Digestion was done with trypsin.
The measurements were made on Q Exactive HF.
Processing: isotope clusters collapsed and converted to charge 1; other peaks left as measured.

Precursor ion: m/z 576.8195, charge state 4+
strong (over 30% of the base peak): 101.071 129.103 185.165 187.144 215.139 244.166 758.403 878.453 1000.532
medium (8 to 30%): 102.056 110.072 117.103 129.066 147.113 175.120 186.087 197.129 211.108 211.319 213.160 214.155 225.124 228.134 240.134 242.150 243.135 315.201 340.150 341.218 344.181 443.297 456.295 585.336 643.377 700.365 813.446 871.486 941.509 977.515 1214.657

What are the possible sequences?
VQLHTNQGVITIELDAEKAPK
Chance of being right: 99%

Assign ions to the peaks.
- 101.071: immonium Q
- 102.056: immonium E
- 110.072: immonium H
- 129.103: y1-H2O
- 147.113: y1
- 211.108: b2-NH3
- 228.134: b2
- 244.166: y2
- 315.201: y3
- 341.218: b3
- 344.181: TIE internal
- 443.297: y4
- 643.377: y6
- 758.403: y7
- 871.486: y8
- 878.453: b8
- 977.515: b9
- 1000.532: y9
- 1214.657: y11